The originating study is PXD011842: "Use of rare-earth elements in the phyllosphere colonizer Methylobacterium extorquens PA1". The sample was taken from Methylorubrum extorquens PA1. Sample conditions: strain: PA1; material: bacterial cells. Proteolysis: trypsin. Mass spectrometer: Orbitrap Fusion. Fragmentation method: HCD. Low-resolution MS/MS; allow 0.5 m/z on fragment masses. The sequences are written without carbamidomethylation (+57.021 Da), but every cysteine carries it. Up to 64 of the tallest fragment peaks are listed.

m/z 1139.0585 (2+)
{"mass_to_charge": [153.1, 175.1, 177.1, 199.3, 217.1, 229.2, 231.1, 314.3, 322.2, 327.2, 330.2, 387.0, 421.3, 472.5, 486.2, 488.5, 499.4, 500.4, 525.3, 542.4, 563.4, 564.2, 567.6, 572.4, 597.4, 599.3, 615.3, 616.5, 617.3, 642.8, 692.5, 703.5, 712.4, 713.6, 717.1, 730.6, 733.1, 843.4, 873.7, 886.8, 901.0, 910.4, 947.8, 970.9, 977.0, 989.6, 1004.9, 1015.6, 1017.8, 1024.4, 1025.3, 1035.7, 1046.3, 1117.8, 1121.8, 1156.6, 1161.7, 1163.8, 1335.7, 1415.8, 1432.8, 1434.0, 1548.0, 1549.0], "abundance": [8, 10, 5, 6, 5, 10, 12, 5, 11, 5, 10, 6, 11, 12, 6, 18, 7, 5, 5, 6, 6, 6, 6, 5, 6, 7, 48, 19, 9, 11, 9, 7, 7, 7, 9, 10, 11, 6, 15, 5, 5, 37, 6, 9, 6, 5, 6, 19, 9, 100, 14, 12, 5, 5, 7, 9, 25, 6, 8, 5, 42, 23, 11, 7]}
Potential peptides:
  TEPMTGIDPATQTELEAAVFR - 99%
Mods: none
Formula: C98H157N25O35S
Precursor mass error: +1.3 ppm
Bonds covered: 12 of 20
Measured neutral mass: 2276.102 Da
Order taken from the database: T1-E2, P3-M4, T5-I7, A10-T11, T13-L15
Peak assignments:
y1+	175.1
b2+	231.1
y2+	322.2
y3+	421.3
b5-H2O+	542.4
y5+	563.4
b6-H2O+	599.3
y6+	692.5
b7-H2O+	712.4
y13++	717.1
b7+	730.6
y17++	910.4
y19++	1024.4
y9+	1035.7
y10+	1163.8
y12+	1335.7
y13-NH3+	1415.8
y13+	1432.8
y13+ iso1	1434.0
y14+	1548.0
y14+ iso1	1549.0